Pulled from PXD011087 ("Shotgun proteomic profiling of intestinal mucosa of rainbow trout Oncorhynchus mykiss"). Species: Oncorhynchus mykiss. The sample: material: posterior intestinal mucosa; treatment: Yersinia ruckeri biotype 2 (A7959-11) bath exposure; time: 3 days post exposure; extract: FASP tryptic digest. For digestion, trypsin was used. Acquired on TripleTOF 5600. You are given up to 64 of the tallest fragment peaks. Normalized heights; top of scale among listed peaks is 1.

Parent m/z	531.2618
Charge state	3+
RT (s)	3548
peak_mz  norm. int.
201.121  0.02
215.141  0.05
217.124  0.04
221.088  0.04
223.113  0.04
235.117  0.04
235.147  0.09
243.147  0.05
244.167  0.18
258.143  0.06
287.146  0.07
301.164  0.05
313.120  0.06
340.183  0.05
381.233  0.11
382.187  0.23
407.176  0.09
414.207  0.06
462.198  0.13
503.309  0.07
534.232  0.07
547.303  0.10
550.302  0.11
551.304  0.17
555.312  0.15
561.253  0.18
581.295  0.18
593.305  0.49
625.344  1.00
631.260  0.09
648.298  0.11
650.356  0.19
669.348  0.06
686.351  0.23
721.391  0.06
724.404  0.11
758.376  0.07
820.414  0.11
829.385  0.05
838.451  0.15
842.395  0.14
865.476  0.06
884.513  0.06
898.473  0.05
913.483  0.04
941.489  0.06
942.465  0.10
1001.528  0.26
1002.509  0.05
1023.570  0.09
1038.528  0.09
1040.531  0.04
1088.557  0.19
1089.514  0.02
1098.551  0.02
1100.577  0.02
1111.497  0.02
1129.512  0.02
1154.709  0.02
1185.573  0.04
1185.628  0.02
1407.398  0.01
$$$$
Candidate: GYWPSYNVPFHPK
Certainty: high
Modifications: none | Chemical formula: C79H102N18O18 | Precursor error: +1.0 ppm | Matched intensity: 47% | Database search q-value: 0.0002 | Order taken from the database: G1-Y2, P9-H11, P12-K13
Assigned peaks:
mz,ion
625.344,y5
593.305,y10++
1001.528,y8
382.187,int PFH
686.351,y11++
1088.557,y9
244.167,y2
838.451,y7
462.198,int PSYN
724.404,y6
407.176,b3
221.088,b2
1185.628,y10